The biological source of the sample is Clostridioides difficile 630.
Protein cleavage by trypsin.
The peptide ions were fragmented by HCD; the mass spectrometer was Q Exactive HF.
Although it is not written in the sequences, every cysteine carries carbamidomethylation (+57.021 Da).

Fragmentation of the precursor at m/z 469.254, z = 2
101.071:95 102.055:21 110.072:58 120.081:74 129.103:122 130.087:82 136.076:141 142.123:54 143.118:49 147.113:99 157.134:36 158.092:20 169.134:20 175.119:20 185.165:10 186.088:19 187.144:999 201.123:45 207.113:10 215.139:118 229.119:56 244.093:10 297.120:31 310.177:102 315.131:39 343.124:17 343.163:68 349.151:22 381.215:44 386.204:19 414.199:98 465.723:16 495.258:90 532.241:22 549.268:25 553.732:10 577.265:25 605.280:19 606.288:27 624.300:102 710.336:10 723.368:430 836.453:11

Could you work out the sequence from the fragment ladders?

The 2+ precursor ion, m/z 469.254, has neutral mass 936.493 Da.

Reading the y ions from the C-terminus, with water plus a proton (19.018) as the start:
y1 147.113: +128.095 = K
y2 310.177: +163.064 = Y
y3 381.215: +71.038 = A
y4 495.258: +114.043 = N
y5 624.300: +129.042 = E
y6 723.368: +99.068 = V
y7 836.453: +113.085 = L/I
Going from the last y ion to the whole peptide (MH+): 101.05 = T

Assigned peptide TIVENAYK, theoretical mass 936.492 Da. The mass differences alone cannot distinguish L from I.

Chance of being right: 0.99
Fragment matches:
y1: 147.11
y2: 310.18
y3: 381.22
y4: 495.26
y5: 624.30
y6: 723.37
y7: 836.45
b2: 215.14
y1-H2O: 129.10
y1-NH3: 130.09
y5-H2O: 606.29
a2: 187.14
int. NA-CO: 158.09
int. NA: 186.09
int. VE-CO: 201.12
int. VE: 229.12
int. EN: 244.09
int. ENA-H2O: 297.12
int. ENA: 315.13
int. VEN: 343.16
int. NAY: 349.15
int. VENA: 414.20
Imm-E: 102.06
Imm-Y: 136.08